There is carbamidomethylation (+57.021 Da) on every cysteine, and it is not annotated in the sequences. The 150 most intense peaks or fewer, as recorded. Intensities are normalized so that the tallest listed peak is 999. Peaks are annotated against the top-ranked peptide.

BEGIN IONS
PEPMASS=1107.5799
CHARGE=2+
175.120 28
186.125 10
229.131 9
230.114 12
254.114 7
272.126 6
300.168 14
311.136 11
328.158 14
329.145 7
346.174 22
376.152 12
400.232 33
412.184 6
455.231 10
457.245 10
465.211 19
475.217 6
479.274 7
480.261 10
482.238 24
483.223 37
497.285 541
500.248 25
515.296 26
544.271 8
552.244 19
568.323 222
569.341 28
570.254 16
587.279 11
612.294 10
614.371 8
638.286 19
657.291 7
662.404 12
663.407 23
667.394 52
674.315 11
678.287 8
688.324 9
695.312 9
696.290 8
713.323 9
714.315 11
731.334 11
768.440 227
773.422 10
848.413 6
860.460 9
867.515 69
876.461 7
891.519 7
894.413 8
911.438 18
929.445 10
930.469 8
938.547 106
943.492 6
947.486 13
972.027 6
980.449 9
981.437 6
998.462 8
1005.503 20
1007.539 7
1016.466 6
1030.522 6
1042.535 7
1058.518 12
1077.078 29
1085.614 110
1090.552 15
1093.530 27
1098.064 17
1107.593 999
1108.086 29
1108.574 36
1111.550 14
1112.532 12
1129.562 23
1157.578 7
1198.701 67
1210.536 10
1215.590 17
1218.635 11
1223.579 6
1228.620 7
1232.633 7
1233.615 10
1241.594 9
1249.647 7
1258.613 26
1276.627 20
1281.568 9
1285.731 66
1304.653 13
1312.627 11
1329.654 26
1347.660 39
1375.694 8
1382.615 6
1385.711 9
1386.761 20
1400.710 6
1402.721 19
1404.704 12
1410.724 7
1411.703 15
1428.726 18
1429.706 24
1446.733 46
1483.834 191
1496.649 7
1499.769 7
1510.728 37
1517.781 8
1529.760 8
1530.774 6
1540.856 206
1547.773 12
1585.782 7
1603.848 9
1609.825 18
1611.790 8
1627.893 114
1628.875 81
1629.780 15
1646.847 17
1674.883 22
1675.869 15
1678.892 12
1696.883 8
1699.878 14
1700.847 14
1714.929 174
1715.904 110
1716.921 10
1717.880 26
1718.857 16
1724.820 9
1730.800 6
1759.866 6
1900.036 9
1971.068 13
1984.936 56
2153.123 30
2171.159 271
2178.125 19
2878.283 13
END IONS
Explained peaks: y1+ +R = 175.12, y4+ +PGA = 400.23, y5+ +P = 497.29, y6+ +A = 568.32, y7+ +V = 667.39, y8+ +T = 768.44, y9+ +V = 867.52, y10+ +A = 938.55, y11+ +F = 1085.61, y12+ +L = 1198.70, y13+ +S = 1285.73, y15+ +PT = 1483.83, y16+ +G = 1540.86, y17+ +S = 1627.89, y18+ +S = 1714.93, y20+ +GK = 1900.04, y21+ +A = 1971.07, b5+ = 500.25, b6+ +S = 587.28, b7+ +S = 674.32, b8+ +G = 731.33, b10+ +PT = 929.45, b11+ +S = 1016.47, b12+ +L = 1129.56, b13+ +F = 1276.63, b14+ +A = 1347.66, b15+ +V = 1446.73, b16+ +T = 1547.77, b17+ +V = 1646.85, b18+ +A = 1717.88, y2-NH3+ = 229.13, y5-NH3+ = 480.26, b5-H2O+ = 482.24, b5-NH3+ = 483.22, b6-NH3+ = 570.25, b7-NH3+ = 657.29, b8-H2O+ = 713.32, b8-NH3+ = 714.32, b10-H2O+ = 911.44, b11-H2O+ = 998.46, b12-H2O+ = 1111.55, b12-NH3+ = 1112.53, b13-H2O+ = 1258.61, b14-H2O+ = 1329.65, b15-H2O+ = 1428.73, b15-NH3+ = 1429.71, b16-H2O+ = 1529.76, b18-H2O+ = 1699.88, b18-NH3+ = 1700.85, b20-H2O++ = 947.49, int(GK) = 186.13, int(SSGP) = 329.15, b16-H2O+ isotope = 1530.77
Top hit: (carb)-EAAGKSSGPTSLFAVTVAPPGAR - 0.60; else EAAGK(carb)SSGPTSLFAVTVAPPGAR - 0.05
Measured neutral mass: 2213.145 Da

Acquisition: The origin of the sample is Homo sapiens. Peptides were produced with trypsin as the protease. Mass spectrometer used: Orbitrap Exploris 480. The software merged each recognised isotope cluster into one peak at charge 1.